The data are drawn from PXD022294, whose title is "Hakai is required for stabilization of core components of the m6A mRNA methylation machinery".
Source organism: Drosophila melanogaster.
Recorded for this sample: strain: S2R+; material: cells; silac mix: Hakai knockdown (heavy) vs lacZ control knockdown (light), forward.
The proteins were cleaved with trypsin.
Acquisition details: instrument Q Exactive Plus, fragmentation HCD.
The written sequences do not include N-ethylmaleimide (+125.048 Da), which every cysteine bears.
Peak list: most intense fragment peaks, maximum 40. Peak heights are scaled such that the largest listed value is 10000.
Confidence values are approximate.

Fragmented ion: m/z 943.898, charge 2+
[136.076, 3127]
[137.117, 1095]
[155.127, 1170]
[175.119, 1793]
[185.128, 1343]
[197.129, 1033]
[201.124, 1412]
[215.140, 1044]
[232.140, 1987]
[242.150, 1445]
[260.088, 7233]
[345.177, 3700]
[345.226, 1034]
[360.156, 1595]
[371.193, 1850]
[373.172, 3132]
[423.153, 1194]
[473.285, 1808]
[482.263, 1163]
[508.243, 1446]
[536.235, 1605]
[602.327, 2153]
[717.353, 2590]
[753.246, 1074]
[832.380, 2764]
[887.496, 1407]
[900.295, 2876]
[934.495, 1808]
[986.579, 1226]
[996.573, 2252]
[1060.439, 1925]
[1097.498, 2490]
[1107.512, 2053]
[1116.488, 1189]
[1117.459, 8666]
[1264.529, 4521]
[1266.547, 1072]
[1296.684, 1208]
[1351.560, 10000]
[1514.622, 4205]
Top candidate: SGDIYSFGCN(+0.98)DEGALGR (confidence 99%)
Mods: deamidation on N10
Share of listed intensity explained: 71%
Backbone bonds with an ion: 13 of 16
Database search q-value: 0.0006
Protein's organism: Drosophila melanogaster
Measured neutral mass: 1885.781 Da
Fragment matches:
1351.560	y12
1117.459	y10
260.088	b3
1264.529	y11
1514.622	y13
345.177	a4
373.172	b4
136.076	Imm-Y
832.380	y8
717.353	y7
602.327	y6
232.140	y2
1060.439	y9
371.193	internal EGAL
473.285	y5
175.119	y1
536.235	b5
508.243	a5
242.150	internal GAL
185.128	internal AL
345.226	y3